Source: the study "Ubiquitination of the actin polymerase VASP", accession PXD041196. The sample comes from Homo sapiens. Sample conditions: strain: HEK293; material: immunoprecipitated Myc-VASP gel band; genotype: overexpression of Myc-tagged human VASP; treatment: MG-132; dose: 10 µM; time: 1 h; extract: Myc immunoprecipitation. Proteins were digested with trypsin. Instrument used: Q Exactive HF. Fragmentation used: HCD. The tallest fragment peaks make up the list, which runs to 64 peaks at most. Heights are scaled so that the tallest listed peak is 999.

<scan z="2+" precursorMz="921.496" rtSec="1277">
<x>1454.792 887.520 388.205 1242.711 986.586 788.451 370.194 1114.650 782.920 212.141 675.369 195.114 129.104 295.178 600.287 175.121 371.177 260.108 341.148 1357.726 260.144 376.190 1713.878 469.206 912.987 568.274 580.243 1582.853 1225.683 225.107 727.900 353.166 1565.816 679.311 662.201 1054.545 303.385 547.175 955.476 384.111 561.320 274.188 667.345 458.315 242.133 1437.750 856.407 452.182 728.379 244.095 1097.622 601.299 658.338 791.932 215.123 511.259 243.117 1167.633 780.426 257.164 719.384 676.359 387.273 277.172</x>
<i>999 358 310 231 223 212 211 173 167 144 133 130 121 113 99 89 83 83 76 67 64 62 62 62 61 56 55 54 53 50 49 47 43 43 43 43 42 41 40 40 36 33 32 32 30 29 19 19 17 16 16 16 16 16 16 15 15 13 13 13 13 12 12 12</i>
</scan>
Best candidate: KMQPDQQVVINCAIVR 99%
Theoretical neutral mass: 1840.9652 Da
Matched intensity: 80%
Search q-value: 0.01
Species: Homo sapiens
Neutral mass: 1840.977 Da
What each peak is: 175.121 y1; 274.188 y2; 387.273 y3; 458.315 y4; 561.320 y5; 675.369 y6; 788.451 y7; 887.520 y8; 986.586 y9; 1114.650 y10; 1242.711 y11; 1357.726 y12; 1454.792 y13; 727.900 y13 2+; 1582.853 y14; 791.932 y14 2+; 1713.878 y15; 260.144 b2; 388.205 b3; 600.287 b5; 856.407 b7; 955.476 b8; 1054.545 b9; 1167.633 b10; 257.164 y2-NH3; 658.338 y6-NH3; 1097.622 y10-NH3; 1225.683 y11-NH3; 719.384 y13-NH3 2+; 1565.816 y14-NH3; 782.920 y14-H2O 2+; 242.133 b2-H2O; 243.117 b2-NH3; 370.194 b3-H2O; 371.177 b3-NH3; 912.987 prec-NH3 2+; 244.095 internal DQ; 260.108 internal MQ; 341.148 internal QPD; 469.206 internal QPDQ; 568.274 internal PDQQV; 667.345 internal PDQQVV